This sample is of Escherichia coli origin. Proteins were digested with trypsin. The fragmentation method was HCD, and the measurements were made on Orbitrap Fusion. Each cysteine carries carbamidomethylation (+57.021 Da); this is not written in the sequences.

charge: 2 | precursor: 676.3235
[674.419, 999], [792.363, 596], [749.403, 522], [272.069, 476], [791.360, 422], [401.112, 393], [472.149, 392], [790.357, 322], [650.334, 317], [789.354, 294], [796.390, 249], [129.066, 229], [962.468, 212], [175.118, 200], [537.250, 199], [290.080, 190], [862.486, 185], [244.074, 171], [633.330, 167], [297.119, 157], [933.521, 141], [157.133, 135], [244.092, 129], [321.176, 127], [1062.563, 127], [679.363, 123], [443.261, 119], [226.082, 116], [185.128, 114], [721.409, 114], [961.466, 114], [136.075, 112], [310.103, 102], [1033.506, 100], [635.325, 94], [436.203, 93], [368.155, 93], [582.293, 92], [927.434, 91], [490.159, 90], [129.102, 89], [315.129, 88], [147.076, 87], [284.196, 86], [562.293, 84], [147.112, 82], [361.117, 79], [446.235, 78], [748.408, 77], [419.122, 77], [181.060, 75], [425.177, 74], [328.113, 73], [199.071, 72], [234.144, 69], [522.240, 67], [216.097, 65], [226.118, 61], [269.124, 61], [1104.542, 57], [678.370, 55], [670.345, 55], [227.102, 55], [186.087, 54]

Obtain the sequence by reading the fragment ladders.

The precursor at m/z 676.3235, charge 2+, has a neutral mass of 1350.632 Da.

y ions: C-terminus first, starting mass water plus a proton (19.018):
y1 147.112: +128.094 = K
y2 234.144: +87.032 = S
y3 321.176: +87.032 = S
y4 436.203: +115.027 = D
y5 537.250: +101.047 = T
y6 650.334: +113.084 = L/I
y7 749.403: +99.069 = V
y8 862.486: +113.083 = L/I
y9 933.521: +71.035 = A
y10 1062.563: +129.042 = E
The gap from the last y ion to the whole peptide (MH+) is 289.08, which corresponds to maybe C(+57.02) + E; order not shown

b series, N-terminal end first, starting from the mass of a proton (1.007):
b2 290.080: +289.073 = maybe C(+57.02) + E; order not shown
b3 419.122: +129.042 = E
b4 490.159: +71.037 = A

These steps get as far as <gap 289.073>EALVLTDSSK, leaving the gaps open. Mass does not tell L from I, so L stands for either.

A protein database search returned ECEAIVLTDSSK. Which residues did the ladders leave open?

289.073: EC(+57.02), 289.073 by calculation
The whole peptide comes to 1350.634 Da, against 1350.632 measured.

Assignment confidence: very strong
Assigned peaks: [(129.102, "y1-H2O"), (147.112, "y1"), (234.144, "y2"), (272.069, "b2-H2O"), (284.196, "internal-AIV"), (290.080, "b2"), (321.176, "y3"), (361.117, "internal-CEA"), (401.112, "b3-H2O"), (419.122, "b3"), (436.203, "y4"), (472.149, "b4-H2O"), (490.159, "b4"), (537.250, "y5"), (650.334, "y6"), (749.403, "y7"), (862.486, "y8"), (933.521, "y9"), (1062.563, "y10")]